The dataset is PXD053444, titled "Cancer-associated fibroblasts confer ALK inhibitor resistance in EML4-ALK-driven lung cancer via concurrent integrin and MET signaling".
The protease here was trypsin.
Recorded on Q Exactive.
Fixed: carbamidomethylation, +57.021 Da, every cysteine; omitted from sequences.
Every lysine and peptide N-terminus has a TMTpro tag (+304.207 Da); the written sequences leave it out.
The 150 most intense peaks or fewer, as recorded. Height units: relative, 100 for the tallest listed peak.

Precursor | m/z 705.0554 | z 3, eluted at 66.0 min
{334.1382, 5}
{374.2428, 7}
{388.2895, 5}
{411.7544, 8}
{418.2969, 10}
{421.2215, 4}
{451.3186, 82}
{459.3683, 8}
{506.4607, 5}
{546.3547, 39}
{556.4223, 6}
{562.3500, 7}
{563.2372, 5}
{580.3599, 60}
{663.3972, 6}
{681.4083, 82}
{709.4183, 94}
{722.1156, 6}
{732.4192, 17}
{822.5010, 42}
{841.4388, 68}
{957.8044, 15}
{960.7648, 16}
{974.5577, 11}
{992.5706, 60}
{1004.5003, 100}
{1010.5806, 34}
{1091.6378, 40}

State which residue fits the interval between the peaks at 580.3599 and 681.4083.
The separation is 101.0484, consistent with threonine (T) at residue mass 101.0477.

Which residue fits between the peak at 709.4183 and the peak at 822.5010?
A residue mass of 113.0841, that of leucine or isoleucine (L/I), matches the observed gap of 113.0827.

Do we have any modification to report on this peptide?
None to report.

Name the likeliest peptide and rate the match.
LQYLTSVYCTEK (prob. 0.99)

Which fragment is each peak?
y_1	451.3186
y_2	580.3599
y_3	681.4083
y_4	841.4388
y_4²⁺	421.2215
y_5	1004.5003
b_1	418.2969
b_2	546.3547
b_3	709.4183
b_4	822.5010
b_6	1010.5806
y_2-H2O	562.3500
y_3-H2O	663.3972
b_6-H2O	992.5706
b_7-H2O	1091.6378